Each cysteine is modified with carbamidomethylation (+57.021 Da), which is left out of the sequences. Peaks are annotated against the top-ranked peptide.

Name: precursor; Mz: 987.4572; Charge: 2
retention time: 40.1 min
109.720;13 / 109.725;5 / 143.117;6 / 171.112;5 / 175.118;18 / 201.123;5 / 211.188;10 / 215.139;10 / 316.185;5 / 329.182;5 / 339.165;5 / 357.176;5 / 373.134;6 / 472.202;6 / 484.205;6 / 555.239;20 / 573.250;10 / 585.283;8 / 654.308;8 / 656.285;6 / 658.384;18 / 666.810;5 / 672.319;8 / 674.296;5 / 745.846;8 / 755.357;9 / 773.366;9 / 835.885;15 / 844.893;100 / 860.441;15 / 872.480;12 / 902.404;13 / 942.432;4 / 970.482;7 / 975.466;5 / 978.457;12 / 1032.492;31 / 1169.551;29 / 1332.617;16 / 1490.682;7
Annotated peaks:
m/z 143.117: a2
m/z 171.112: b2
m/z 175.118: y1
m/z 357.176: int(DLQ)
m/z 585.283: y10^2
m/z 658.384: y5
m/z 666.810: y11^2
m/z 745.846: y13^2
m/z 835.885: b16^2
m/z 844.893: y15^2
m/z 860.441: y7
m/z 902.404: y16^2
m/z 942.432: b9
m/z 975.466: y8
m/z 978.457: precursor-H2O^2
m/z 1032.492: y9
m/z 1169.551: y10
m/z 1332.617: y11
m/z 1490.682: y13
Likeliest peptide: GIDPTGTYHGDSDLQLER
Assignment confidence: 0.99
Formula: C83H128N24O32; Matched intensity: 65%; Cleavages seen: 11 of 17; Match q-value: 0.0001; Measured neutral mass: 1972.900 Da; Stretches of unproven order: G1-I2, P4-T5, G6-T7, S12-D13, L14-L16

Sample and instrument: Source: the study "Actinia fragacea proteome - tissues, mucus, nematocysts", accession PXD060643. In terms of species, the sample is from Actinia fragacea. Conditions of this sample: extract: SDT buffer protein extract, trypsin digest. The protease here was trypsin. Recorded with HCD fragmentation (instrument: Q Exactive HF).